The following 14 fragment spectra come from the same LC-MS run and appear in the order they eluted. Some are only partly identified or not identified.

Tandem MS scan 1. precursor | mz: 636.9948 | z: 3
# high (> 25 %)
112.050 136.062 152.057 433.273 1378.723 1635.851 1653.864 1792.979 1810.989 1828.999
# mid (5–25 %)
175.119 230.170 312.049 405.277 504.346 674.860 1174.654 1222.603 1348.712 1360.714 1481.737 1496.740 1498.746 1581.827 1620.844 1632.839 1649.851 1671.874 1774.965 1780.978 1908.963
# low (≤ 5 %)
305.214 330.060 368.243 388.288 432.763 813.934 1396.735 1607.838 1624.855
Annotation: y1 = 175.119; whole tag = 305.214; y3(2+) = 368.243; a1 = 405.277; y4(2+) = 432.763; b1 = 433.273; y10-98 = 1378.723; precursor = 1908.963
Best match: [TMTpro]-QPS[Phospho]SSSSEK[TMTpro]QR
Confidence: speculative
Not ruled out: [TMTpro]-QPSS[Phospho]SSSEK[TMTpro]QR [speculative]; [TMTpro]-QPSSSSS[Phospho]EK[TMTpro]QR [speculative]; [TMTpro]-QPSSSS[Phospho]SEK[TMTpro]QR [speculative]

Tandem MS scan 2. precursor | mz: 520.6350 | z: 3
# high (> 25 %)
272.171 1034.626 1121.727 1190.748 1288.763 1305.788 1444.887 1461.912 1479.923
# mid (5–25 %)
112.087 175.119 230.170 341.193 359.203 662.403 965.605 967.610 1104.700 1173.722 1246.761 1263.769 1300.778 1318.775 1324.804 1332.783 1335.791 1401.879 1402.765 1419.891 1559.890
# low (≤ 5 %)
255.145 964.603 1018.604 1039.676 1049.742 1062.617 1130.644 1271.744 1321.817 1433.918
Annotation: imm. R-17 = 112.087; y1 = 175.119; y2-17 = 255.145; y2 = 272.171; y3-98 = 341.193; b4-17 = 1104.700; b4 = 1121.727; b5-98 = 1190.748; precursor = 1559.890
Best match: [TMTpro]-K[TMTpro]RLDS[Phospho]PR
Confidence: firm
Modified residues: a TMTpro tag on the N-terminus, a TMTpro tag on K1 and phosphorylation on S5
Calculated monoisotopic mass: 1558.8842 Da
Precursor mass error: -0.6 ppm
Cleavages seen: 3 of 6
Residues the ladder does not order: K1-D4

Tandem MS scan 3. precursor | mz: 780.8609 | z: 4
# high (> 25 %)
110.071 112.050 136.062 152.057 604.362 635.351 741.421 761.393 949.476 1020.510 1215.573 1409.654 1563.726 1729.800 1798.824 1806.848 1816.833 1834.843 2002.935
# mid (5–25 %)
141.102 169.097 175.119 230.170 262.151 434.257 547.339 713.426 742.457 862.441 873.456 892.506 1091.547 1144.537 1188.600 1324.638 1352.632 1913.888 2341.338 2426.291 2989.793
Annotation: imm. H = 110.071; int. PA-28 = 141.102; int. PA = 169.097; y1 = 175.119; y2 = 262.151; b1 = 434.257; b2 = 547.339; b3 = 604.362; y5 = 635.351; a4 = 713.426; b4 = 741.421; y7-98 = 761.393; y8-98 = 862.441; y9-98 = 949.476; y10-98 = 1020.510; y11-98 = 1091.547; b8 = 1144.537; y12-98 = 1188.600; b9 = 1215.573; a10 = 1324.638; b10 = 1352.632; b11 = 1409.654; b13 = 1563.726; b15-18 = 1729.800; a16 = 1806.848; b16-18 = 1816.833; b16 = 1834.843; b17-18 = 1913.888; b18 = 2002.935
Best match: [TMTpro]-ELGHC[Carbamidomethyl]GGEAHGPGPSSPAASTGS[Phospho]PYLSR
Confidence: firm
Modified residues: a TMTpro tag on the N-terminus, carbamidomethylation on C5 and phosphorylation on S23
Calculated monoisotopic mass: 3119.4093 Da
Precursor mass error: +1.7 ppm
Cleavages seen: 14 of 27
Protein match: Serine/threonine-protein kinase LMTK2 (Lmtk2, D3ZBH5)
Location: 1504-1531
Residues the ladder does not order: C5-E8, P12-G13, P14-S16, P17-A18, A19-S23, P24-L26

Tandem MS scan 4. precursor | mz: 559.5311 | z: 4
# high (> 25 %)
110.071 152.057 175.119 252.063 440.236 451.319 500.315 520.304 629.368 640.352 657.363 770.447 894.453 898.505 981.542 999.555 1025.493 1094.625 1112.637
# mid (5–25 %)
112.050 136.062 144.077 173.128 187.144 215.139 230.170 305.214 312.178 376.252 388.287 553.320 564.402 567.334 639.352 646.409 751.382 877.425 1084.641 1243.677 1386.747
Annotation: imm. H = 110.071; y1 = 175.119; int. TL-28 = 187.144; int. TL = 215.139; whole tag = 305.214; y2 = 312.178; b1 = 376.252; y3 = 440.236; b3 = 520.304; y4 = 553.320; a4 = 629.368; b4-18 = 639.352; y5 = 640.352; b4 = 657.363; y6-17 = 751.382; b5 = 770.447; y8-98 = 894.453; b6 = 898.505; b7-18 = 981.542; b7 = 999.555; y9-98 = 1025.493; a8 = 1084.641; b8-18 = 1094.625; b8 = 1112.637; b9 = 1243.677
Best match: [TMTpro]-AGSHIQTLMGS[Phospho]QSLQHR
Confidence: firm
Modified residues: a TMTpro tag on the N-terminus and phosphorylation on S11
Calculated monoisotopic mass: 2234.0952 Da
Precursor mass error: +0.0 ppm
Cleavages seen: 13 of 16
Residues the ladder does not order: G2-S3, G10-Q12

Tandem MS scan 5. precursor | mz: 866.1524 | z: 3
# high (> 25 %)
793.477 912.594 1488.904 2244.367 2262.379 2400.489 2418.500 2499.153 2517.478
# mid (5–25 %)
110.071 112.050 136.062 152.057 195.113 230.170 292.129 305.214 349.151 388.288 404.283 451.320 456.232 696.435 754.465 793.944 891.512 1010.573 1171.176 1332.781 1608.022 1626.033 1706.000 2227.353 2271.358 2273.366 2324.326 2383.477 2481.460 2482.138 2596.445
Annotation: whole tag = 305.214; b1 = 404.283; y1 = 451.320; y5 = 793.477; y9(2+) = 793.944; b6-98 = 912.594; b6 = 1010.573; y9-98 = 1488.904; b10-98 = 1706.000; precursor = 2596.445
Best match: [TMTpro]-VAVVRT[Phospho]PPK[TMTpro]S[Phospho]PSASK[TMTpro]
Confidence: good
Modified residues: a TMTpro tag on the N-terminus, phosphorylation on T6, a TMTpro tag on K9, phosphorylation on S10 and a TMTpro tag on K15
Calculated monoisotopic mass: 2595.4372 Da
Precursor mass error: -0.7 ppm
Cleavages seen: 4 of 14
Residues the ladder does not order: A2-T6, P7-S10, P11-S14

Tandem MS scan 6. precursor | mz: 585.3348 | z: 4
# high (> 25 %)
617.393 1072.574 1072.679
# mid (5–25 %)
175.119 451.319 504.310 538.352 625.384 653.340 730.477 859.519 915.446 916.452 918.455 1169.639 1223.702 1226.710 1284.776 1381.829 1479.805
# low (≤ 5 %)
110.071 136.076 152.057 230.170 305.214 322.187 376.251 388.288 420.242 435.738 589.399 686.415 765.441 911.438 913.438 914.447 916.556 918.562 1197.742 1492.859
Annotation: whole tag = 305.214; b1 = 376.251; y1 = 451.319; b2 = 504.310; y2 = 538.352; a3 = 589.399; b3 = 617.393; y3 = 625.384; b4 = 730.477; y5-98 = 765.441; b5 = 859.519; y6-98 = 1197.742; y7-98 = 1284.776; y8-98 = 1381.829; y8 = 1479.805
Best match: [TMTpro]-AQLLEPSK[TMTpro]S[Phospho]ASSK[TMTpro]
Confidence: good
Not ruled out: [TMTpro]-AQLLEPS[Phospho]K[TMTpro]SASSK[TMTpro] [speculative]
Modified residues: a TMTpro tag on the N-terminus, a TMTpro tag on K8, phosphorylation on S9 and a TMTpro tag on K13
Calculated monoisotopic mass: 2337.3127 Da
Precursor mass error: -1.1 ppm
Cleavages seen: 8 of 12
Protein match: Developmentally-regulated GTP-binding protein 2 (Drg2, A6HF46)
Location: 39-51
Residues the ladder does not order: P6-A10

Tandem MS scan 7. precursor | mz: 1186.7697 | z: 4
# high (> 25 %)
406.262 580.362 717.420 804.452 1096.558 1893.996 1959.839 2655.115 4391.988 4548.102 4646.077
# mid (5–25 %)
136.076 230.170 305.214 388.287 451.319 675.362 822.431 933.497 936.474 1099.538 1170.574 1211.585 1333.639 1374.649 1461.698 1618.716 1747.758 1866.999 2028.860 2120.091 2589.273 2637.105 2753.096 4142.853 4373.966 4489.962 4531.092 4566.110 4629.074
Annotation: imm. Y = 136.076; whole tag = 305.214; b1 = 406.262; y1 = 451.319; y2 = 580.362; b4 = 675.362; y3 = 717.420; y4 = 804.452; b5 = 822.431; y5 = 933.497; b6 = 936.474; y6 = 1096.558; b7 = 1099.538; b8 = 1170.574; y7 = 1211.585; b9 = 1333.639; y8 = 1374.649; b10 = 1461.698; y10 = 1618.716; y11 = 1747.758; b11 = 1893.996; y13 = 1959.839; y14-98 = 2028.860; b13 = 2120.091; y20-98 = 2753.096
Best match: [TMTpro]-TPGDFNYAYQK[TMTpro]PES[Phospho]TTES[Phospho]PDEEDYDYESHEK[TMTpro]
Confidence: tentative
Not ruled out: [TMTpro]-TPGDFNYAYQK[TMTpro]PEST[Phospho]TES[Phospho]PDEEDYDYESHEK[TMTpro] [speculative]; [TMTpro]-TPGDFNYAYQK[TMTpro]PESTT[Phospho]ES[Phospho]PDEEDYDYESHEK[TMTpro] [speculative]
Protein match: Microtubule-associated protein 1B (Map1b, P15205)
Location: 1857-1887

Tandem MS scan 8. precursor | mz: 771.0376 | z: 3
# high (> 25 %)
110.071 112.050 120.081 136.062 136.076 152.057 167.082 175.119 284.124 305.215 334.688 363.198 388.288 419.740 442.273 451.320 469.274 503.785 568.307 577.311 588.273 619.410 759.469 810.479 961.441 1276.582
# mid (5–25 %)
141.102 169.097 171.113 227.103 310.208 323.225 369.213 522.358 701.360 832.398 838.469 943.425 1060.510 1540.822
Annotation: imm. H = 110.071; int. GI = 171.113; y1 = 175.119; int. PE = 227.103; int. PEG = 284.124; whole tag = 305.215; b3(2+) = 334.688; b4(2+) = 363.198; b5(2+) = 419.740; b1 = 442.273; b6(2+) = 469.274; b7-18(2+) = 503.785; b8-18(2+) = 568.307; b8(2+) = 577.311; y5-98 = 588.273; y6-98 = 701.360; a5 = 810.479; y7-98 = 832.398; b5 = 838.469; y8-98 = 961.441; y9-98 = 1060.510; y11-98 = 1276.582
Best match: [TMTpro]-HPEGIVSEVEMLS[Phospho]SQER
Confidence: tentative
Not ruled out: [TMTpro]-HPEGIVSEVEMLSS[Phospho]QER [tentative]
Protein match: A-kinase anchor protein 12 (Akap12, Q5QD51)
Location: 478-494

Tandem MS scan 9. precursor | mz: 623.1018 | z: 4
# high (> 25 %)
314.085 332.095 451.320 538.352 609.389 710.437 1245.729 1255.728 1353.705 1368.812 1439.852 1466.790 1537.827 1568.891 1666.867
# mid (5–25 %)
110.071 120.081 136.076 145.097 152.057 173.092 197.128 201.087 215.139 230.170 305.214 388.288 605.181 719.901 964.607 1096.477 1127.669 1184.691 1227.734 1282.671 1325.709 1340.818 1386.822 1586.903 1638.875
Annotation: imm. Y = 136.076; int. TA-28 = 145.097; int. TA = 173.092; int. IT-18 = 197.128; int. AE = 201.087; int. IT = 215.139; whole tag = 305.214; y1 = 451.320; y2 = 538.352; y3 = 609.389; y4 = 710.437; b4-98 = 964.607; b5-98 = 1127.669; b6-98 = 1184.691; b7-98 = 1255.728; b6 = 1282.671; a7 = 1325.709; b7 = 1353.705; b8-98 = 1368.812; b9-98 = 1439.852; b8 = 1466.790; b9 = 1537.827; b10-98 = 1568.891; a10 = 1638.875; b10 = 1666.867
Best match: [TMTpro]-K[TMTpro]TGS[Phospho]YGALAEITASK[TMTpro]
Confidence: fair
Not ruled out: [TMTpro]-K[TMTpro]T[Phospho]GSYGALAEITASK[TMTpro] [speculative]
Protein match: Protein phosphatase 1 regulatory subunit 12A (Ppp1r12a, Q10728)
Location: 442-456

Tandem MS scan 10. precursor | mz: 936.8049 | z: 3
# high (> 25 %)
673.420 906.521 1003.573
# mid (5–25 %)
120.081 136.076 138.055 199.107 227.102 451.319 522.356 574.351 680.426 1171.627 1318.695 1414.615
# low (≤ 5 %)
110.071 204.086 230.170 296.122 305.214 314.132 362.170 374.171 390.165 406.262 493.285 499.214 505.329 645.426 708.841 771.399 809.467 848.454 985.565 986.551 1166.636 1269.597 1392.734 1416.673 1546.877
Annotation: imm. F = 120.081; imm. Y = 136.076; int. PE-28 = 199.107; int. PE = 227.102; int. PSE-18 = 296.122; whole tag = 305.214; int. PSE = 314.132; int. FPE = 374.171; int. PEY = 390.165; b1 = 406.262; y1 = 451.319; y7-18(2+) = 493.285; int. PSEGQ = 499.214; b2 = 505.329; y2 = 522.356; b3-98 = 574.351; b4-98 = 673.420; y4 = 680.426; b4 = 771.399; y5 = 809.467; y6 = 906.521; y7-18 = 985.565; b7-98 = 986.551; y7 = 1003.573; y8 = 1166.636; b9-98 = 1171.627; b9 = 1269.597; b10-98 = 1318.695; y10 = 1392.734; b10 = 1416.673
Best match: [TMTpro]-TVS[Phospho]VPSEGQFPEYPPEGTAK[TMTpro]
Confidence: firm
Modified residues: a TMTpro tag on the N-terminus, phosphorylation on S3 and a TMTpro tag on K20
Calculated monoisotopic mass: 2807.3916 Da
Precursor mass error: +0.5 ppm
Cleavages seen: 12 of 19
Protein match: RAS protein activator like 2 (Rasal2, A0A8I6ABU3)
Location: 131-150
Residues the ladder does not order: S3-V4, P5-Q9, P11-E12, G17-T18

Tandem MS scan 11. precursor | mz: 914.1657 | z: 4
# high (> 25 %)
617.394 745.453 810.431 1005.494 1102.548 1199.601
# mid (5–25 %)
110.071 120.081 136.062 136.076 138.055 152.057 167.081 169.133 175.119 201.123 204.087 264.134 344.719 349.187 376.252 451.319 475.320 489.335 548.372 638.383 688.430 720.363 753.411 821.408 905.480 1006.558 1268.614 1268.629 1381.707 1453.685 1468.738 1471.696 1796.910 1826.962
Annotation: y1 = 175.119; int. SL = 201.123; b1 = 376.252; b2 = 489.335; b3 = 617.394; b4 = 688.430; y7 = 720.363; b5 = 745.453; y8 = 821.408; b6 = 905.480; y10 = 1005.494; y11 = 1102.548; y12 = 1199.601; y13-98 = 1268.629; y14-98 = 1381.707; y15-98 = 1468.738; y18-98 = 1796.910
Best match: [TMTpro]-AIQAGC[Carbamidomethyl]S[Phospho]QEEDSVSLQSLS[Phospho]PPPSTGSLSNSR
Confidence: fair
Not ruled out: [TMTpro]-AIQAGC[Carbamidomethyl]SQEEDS[Phospho]VSLQSLS[Phospho]PPPSTGSLSNSR [speculative]; [TMTpro]-AIQAGC[Carbamidomethyl]SQEEDSVS[Phospho]LQSLS[Phospho]PPPSTGSLSNSR [speculative]
Protein match: Disks large-associated protein 4 (Dlgap4, P97839)
Location: 516-546

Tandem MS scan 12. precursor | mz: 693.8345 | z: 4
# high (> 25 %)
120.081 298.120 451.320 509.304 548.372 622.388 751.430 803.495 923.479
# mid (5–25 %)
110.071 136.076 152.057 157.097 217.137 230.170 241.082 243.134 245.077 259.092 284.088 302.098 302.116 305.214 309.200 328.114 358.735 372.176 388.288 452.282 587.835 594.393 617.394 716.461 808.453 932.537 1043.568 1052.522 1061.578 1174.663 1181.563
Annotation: imm. F = 120.081; int. EE-18 = 241.082; int. LE = 243.134; int. DE = 245.077; int. EE = 259.092; int. EGD-18 = 284.088; int. EGD = 302.098; whole tag = 305.214; y3-98(2+) = 309.200; y4-98(2+) = 358.735; int. LEE = 372.176; y1 = 451.320; b1 = 452.282; b2 = 509.304; y2 = 548.372; y8-98(2+) = 587.835; a3 = 594.393; y3-98 = 617.394; b3 = 622.388; y4-98 = 716.461; b4 = 751.430; y5-98 = 803.495; b5 = 808.453; b6 = 923.479; y6-98 = 932.537; b7 = 1052.522; y7-98 = 1061.578; y8-98 = 1174.663; b8 = 1181.563
Best match: [TMTpro]-FGLEGDEESTMLEESVS[Phospho]PK[TMTpro]
Confidence: firm
Modified residues: a TMTpro tag on the N-terminus, phosphorylation on S17 and a TMTpro tag on K19
Calculated monoisotopic mass: 2771.3110 Da
Precursor mass error: -0.7 ppm
Cleavages seen: 10 of 18
Protein match: Talin 2 (Tln2, D3ZA84)
Location: 414-432
Residues the ladder does not order: S9-S17

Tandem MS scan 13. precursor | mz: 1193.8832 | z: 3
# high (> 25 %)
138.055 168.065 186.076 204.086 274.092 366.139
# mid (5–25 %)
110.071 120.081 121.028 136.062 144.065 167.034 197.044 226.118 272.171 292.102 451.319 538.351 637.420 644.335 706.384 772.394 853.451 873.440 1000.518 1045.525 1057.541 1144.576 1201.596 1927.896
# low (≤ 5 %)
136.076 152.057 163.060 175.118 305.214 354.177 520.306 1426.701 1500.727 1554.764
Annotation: imm. F = 120.081; y1 = 175.118; y2 = 272.171; whole tag = 305.214; int. PQQ = 354.177; b3 = 520.306; y6 = 644.335; b4 = 706.384; y8 = 772.394; b5 = 853.451; y9 = 873.440; b6 = 1000.518; y11 = 1045.525; b7 = 1057.541; b8 = 1144.576; b9 = 1201.596; b11 = 1426.701; y16-98 = 1500.727; b12 = 1554.764; y20-98 = 1927.896
Best match: [TMTpro]-SGAWFFGSGPQQPSQDGTLS[Phospho]DTATGAGSEVPR
Confidence: fair
Not ruled out: [TMTpro]-SGAWFFGSGPQQPSQDGT[Phospho]LSDTATGAGSEVPR [speculative]; [TMTpro]-SGAWFFGSGPQQPS[Phospho]QDGTLSDTATGAGSEVPR [speculative]
Protein match: Regulating synaptic membrane exocytosis protein 1 (Rims1, Q9JIR4)
Location: 198-229

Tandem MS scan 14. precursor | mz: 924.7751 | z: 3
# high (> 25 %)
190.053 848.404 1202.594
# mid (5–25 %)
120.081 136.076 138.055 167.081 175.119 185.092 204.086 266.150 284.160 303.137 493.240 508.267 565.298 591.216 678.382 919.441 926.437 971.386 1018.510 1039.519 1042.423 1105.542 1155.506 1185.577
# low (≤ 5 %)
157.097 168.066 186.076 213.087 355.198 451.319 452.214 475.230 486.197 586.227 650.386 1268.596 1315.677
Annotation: imm. F = 120.081; int. PS-28 = 157.097; int. PS-18 = 167.081; y1 = 175.119; int. PS = 185.092; b1 = 190.053; int. PPA = 266.150; int. PSV = 284.160; b2 = 303.137; int. PSVA = 355.198; int. PPGEA = 452.214; y3 = 508.267; int. PPGEAL = 565.298; int. PPAGST[Phospho] = 591.216; y6 = 848.404; y7 = 919.441; y8 = 1018.510; y9 = 1105.542; y10-17 = 1185.577; y10 = 1202.594; y11 = 1315.677
Best match: [Acetyl]-M[Oxidation]IPPAGST[Phospho]PPGEALIPSVAPQDFWR
Confidence: fair
Not ruled out: [Acetyl]-M[Oxidation]IPPAGS[Phospho]TPPGEALIPSVAPQDFWR [speculative]
Protein match: Proton-associated sugar transporter A (Slc45a1, Q8K4S3)
Location: 1-25

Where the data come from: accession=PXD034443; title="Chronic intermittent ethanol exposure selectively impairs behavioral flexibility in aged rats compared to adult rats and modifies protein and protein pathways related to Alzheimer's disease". Organism of origin: Rattus norvegicus. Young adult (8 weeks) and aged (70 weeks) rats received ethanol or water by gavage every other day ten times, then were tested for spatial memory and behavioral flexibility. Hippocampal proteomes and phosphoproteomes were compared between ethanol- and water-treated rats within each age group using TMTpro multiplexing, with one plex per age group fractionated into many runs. Sample details: material: hippocampus; time: young adult (8 weeks old at start); extract: phosphopeptide enrichment; tmt mix: ethanol gavage and water gavage rats; fraction: 10. The protein sample was treated with trypsin for digestion. Measured on Q Exactive HF.